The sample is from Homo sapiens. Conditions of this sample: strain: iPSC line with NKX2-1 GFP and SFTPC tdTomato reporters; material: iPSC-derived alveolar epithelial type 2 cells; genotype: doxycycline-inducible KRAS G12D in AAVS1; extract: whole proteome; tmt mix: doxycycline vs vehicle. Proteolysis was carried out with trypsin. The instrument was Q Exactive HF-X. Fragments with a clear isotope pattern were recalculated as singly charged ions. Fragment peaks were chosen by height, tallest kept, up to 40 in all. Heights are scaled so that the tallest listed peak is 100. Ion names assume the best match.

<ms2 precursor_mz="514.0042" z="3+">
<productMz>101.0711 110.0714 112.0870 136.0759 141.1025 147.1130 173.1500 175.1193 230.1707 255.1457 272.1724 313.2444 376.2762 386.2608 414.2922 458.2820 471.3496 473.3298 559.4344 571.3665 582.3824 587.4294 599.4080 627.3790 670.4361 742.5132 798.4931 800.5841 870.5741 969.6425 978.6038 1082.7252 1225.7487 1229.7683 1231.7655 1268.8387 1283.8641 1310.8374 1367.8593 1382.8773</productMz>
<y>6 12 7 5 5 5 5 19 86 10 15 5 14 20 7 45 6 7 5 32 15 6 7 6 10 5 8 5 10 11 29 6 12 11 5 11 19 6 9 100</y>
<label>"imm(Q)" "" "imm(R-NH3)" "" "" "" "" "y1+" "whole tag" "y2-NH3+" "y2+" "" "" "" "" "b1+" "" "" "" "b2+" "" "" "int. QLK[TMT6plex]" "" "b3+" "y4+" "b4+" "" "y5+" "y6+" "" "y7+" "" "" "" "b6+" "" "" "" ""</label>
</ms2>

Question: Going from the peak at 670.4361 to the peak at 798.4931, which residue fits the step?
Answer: A difference of 128.0570 is observed; it matches glutamine (Q), residue mass 128.0586.

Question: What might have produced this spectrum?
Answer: [TMT6plex]-K[Succinyl]IVQLK[TMT6plex]PR 0.90

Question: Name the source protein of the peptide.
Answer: Desmoplakin (DSP, P15924), residues 444 to 451.